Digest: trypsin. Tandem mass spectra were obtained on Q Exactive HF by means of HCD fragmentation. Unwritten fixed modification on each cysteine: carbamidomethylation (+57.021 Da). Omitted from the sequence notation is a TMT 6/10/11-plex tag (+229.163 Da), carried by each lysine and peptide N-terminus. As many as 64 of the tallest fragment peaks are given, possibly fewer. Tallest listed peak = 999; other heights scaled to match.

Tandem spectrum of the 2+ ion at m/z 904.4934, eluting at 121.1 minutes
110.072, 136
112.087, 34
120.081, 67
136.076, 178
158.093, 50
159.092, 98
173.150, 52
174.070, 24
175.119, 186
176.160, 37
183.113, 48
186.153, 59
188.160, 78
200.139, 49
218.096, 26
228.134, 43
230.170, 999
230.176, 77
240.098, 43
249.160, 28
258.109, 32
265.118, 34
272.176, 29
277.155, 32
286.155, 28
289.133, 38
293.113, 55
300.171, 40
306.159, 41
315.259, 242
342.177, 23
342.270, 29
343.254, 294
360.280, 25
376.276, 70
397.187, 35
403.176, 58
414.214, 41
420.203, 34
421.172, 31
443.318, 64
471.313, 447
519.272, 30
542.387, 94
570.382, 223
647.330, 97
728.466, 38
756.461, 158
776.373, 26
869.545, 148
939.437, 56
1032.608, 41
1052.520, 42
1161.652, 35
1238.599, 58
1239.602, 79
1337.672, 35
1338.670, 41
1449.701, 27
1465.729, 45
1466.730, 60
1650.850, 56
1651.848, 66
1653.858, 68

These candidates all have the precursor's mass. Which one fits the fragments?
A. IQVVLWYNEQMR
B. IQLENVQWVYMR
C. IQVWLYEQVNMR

The answer is C. b and y ions matched to peaks: 8 for A, 6 for B and 18 for C.

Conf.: very strong
Marked peaks: 112.087 (Imm-R-NH3), 136.076 (Imm-Y), 158.093 (y1-NH3), 159.092 (Imm-W), 175.119 (y1), 200.139 (internal QV-CO), 228.134 (internal QV), 230.170 (intact tag), 240.098 (internal EQ-H2O), 249.160 (internal LY-CO), 258.109 (internal EQ), 265.118 (internal YE-CO), 272.176 (internal WL-CO), 277.155 (internal LY), 286.155 (internal VW), 289.133 (y2-NH3), 293.113 (internal YE), 300.171 (internal WL), 306.159 (y2), 315.259 (a1), 342.177 (internal QVN), 343.254 (b1), 403.176 (y3-NH3), 414.214 (internal QVW), 420.203 (y3), 421.172 (internal YEQ), 443.318 (a2), 471.313 (b2), 519.272 (y4), 542.387 (a3), 570.382 (b3), 647.330 (y5), 728.466 (a4), 756.461 (b4), 776.373 (y6), 869.545 (b5), 939.437 (y7), 1032.608 (b6), 1052.520 (y8), 1161.652 (b7), 1238.599 (y9), 1239.602 (y9 isotope), 1337.672 (y10), 1338.670 (y10 isotope), 1465.729 (y11), 1466.730 (y11 isotope)